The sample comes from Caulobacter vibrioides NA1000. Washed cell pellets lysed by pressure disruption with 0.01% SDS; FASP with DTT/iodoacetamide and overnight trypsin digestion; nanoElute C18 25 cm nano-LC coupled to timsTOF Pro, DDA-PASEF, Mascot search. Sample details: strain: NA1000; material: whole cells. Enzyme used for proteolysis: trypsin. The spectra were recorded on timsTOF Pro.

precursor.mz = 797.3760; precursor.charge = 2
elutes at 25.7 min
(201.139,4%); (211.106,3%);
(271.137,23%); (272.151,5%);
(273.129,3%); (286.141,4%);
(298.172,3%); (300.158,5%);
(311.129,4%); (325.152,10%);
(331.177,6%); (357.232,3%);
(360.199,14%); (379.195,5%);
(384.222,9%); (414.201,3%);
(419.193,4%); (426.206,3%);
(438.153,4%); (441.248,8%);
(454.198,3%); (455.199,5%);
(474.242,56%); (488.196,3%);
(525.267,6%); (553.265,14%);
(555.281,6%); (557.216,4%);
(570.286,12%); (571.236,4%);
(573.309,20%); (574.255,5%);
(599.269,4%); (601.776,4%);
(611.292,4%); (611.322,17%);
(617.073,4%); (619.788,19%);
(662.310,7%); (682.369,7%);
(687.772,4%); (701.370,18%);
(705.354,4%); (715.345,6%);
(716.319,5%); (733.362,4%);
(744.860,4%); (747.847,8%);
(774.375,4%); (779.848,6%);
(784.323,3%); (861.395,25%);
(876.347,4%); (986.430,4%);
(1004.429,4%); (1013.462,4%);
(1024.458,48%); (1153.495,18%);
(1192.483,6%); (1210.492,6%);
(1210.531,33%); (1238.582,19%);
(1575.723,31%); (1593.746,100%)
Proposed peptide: VGNLGEYC(cam)QVNANR (0.99)
Modifications: carbamidomethylation on C8
Calculated mass: 1592.7365 Da
Matched intensity: 64%
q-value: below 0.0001
Observed mass: 1592.737 Da
Residues the ladder does not order: G2-N3, A12-R14
Explained peaks:
271.137  b3
360.199  y3
384.222  b4
414.201  int(NLGE)
441.248  b5
474.242  y4
553.265  b6-NH3
570.286  b6
573.309  y5
662.310  y11^2+
701.370  y6
705.354  a7
715.345  b7-H2O
716.319  b7-NH3
733.362  b7
747.847  y13^2+
861.395  y7
876.347  b8-NH3
1004.429  b9-NH3
1024.458  y8
1153.495  y9
1210.531  y10
1593.746  p